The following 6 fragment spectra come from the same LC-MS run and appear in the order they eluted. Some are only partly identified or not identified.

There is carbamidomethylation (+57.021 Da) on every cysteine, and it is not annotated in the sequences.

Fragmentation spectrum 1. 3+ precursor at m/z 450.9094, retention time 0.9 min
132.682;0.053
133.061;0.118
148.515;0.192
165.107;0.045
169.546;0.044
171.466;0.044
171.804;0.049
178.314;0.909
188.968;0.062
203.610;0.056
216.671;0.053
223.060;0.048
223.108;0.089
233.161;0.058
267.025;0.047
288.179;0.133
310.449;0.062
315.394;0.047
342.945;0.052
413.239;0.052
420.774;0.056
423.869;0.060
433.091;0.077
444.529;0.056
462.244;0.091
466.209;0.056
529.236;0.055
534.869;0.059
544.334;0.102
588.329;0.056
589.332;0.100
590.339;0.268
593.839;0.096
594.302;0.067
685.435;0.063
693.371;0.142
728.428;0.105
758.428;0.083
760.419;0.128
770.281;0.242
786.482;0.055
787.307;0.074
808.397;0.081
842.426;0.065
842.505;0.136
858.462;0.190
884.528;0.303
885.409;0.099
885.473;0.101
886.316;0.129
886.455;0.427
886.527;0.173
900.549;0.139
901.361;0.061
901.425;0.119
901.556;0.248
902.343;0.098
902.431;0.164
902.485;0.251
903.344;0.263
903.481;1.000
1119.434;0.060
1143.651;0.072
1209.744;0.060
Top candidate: NRQKDVKDGKY, 90%
Matched intensity: 11%
Neutral mass: 1349.706 Da
Peak annotations:
  466.21 z4
  594.30 z5 +K
  693.37 z6 +V
  808.40 z7 +D
  288.18 c2 +NR
  544.33 c4 +QK
  758.43 c6 +DV
  886.53 c7 +K
  593.84 c10++ +DGK

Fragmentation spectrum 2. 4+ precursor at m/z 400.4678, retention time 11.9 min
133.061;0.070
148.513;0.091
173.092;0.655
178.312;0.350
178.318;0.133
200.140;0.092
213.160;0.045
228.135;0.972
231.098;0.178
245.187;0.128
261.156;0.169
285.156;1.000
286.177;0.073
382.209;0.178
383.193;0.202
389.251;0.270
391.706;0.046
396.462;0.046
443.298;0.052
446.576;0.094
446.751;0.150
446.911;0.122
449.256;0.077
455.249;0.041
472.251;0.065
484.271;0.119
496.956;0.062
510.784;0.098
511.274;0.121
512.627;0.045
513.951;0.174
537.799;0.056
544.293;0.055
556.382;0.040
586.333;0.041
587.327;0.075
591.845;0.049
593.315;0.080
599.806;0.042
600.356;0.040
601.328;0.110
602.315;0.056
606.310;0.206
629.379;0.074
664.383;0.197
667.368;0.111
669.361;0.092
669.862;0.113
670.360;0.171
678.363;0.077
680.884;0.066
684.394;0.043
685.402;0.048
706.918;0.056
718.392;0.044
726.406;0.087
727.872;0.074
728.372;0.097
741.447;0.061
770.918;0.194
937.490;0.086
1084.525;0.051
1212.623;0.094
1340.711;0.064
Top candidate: KDKKM(+15.99)DAHPPRLF, 98%
Matched intensity: 25%
Neutral mass: 1597.842 Da
Peak annotations:
  629.38 y5
  678.36 y11++
  606.31 z10++
  670.36 z11++ +K
  727.87 z12++ +D
  261.16 c2 +KD
  389.25 c3 +K
  664.38 c5 +KM(+15.99)
  669.36 c11++
  446.58 c11+++
  484.27 c12+++ +L
  937.49 z8+H
  1084.53 z9+H
  1212.62 z10+H
  1340.71 z11+H
  446.91 c11+++ 13C
  669.86 c11++ 13C
  728.37 z12++ 13C

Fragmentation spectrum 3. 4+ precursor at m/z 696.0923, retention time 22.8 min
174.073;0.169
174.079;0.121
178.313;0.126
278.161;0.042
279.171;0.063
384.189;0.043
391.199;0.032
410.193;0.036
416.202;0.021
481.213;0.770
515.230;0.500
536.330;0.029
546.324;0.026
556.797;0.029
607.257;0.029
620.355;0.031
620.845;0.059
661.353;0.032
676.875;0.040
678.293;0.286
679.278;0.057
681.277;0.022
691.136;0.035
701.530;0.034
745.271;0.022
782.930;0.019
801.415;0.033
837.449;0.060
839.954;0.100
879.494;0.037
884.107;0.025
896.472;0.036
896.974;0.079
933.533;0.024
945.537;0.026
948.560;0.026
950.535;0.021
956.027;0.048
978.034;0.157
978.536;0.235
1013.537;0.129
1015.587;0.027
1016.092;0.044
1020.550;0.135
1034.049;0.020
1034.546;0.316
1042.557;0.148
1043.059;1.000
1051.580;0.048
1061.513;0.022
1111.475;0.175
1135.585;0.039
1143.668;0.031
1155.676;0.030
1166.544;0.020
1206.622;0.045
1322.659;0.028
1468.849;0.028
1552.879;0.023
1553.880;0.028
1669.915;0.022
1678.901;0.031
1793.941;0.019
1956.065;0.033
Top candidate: not identified
Neutral mass: 2780.340 Da

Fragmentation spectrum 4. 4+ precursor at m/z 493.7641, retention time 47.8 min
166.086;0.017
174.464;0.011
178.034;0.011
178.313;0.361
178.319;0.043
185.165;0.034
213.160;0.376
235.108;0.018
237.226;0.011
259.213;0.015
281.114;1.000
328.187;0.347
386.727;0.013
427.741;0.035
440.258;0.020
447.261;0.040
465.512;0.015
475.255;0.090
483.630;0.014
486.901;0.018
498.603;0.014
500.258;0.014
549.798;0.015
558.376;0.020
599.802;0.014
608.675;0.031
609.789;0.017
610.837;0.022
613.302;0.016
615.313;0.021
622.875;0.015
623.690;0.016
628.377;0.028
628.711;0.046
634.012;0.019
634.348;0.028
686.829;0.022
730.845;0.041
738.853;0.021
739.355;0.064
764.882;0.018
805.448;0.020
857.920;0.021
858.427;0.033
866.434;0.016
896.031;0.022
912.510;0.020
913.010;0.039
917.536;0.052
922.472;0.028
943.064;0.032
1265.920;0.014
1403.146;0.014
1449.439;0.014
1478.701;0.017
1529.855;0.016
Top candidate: no confident match
Neutral mass: 1971.027 Da

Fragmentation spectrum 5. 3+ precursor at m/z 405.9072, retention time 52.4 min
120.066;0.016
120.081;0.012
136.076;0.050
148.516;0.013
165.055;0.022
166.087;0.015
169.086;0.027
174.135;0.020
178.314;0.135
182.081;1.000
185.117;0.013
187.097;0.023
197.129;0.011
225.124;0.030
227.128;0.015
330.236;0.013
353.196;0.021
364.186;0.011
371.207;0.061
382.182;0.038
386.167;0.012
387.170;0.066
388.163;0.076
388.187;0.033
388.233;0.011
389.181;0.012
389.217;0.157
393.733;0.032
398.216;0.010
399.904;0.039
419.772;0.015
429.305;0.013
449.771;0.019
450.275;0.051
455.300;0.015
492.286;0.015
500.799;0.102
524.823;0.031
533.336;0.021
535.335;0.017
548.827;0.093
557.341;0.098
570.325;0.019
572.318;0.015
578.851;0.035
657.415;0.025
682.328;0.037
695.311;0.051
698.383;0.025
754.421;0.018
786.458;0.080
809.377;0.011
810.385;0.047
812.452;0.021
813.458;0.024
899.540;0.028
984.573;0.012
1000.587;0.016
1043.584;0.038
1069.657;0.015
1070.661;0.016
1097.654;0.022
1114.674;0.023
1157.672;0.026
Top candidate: no reliable match
Neutral mass: 1214.700 Da

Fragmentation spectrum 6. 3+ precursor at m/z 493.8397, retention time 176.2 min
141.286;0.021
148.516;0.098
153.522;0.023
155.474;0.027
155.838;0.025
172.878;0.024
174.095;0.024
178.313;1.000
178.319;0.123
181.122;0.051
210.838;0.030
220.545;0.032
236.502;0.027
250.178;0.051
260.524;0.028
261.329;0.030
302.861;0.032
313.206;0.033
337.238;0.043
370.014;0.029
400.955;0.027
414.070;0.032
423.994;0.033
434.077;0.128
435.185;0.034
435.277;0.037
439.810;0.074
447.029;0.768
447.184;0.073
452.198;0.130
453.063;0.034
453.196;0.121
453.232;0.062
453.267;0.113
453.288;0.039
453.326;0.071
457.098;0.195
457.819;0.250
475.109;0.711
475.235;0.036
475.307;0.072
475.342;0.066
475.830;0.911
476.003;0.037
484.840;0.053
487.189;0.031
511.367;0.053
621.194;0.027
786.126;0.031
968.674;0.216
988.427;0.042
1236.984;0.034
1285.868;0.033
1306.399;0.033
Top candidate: unknown
Neutral mass: 1478.497 Da

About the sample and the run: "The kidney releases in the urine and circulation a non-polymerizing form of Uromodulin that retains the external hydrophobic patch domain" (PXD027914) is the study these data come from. In terms of species, the sample is from Homo sapiens. Sample details: method: Orbitrap Fusion Lumos, chymotrypsin digest, EThcD. The peptides result from digestion with chymotrypsin. Fragmentation mode: EThcD.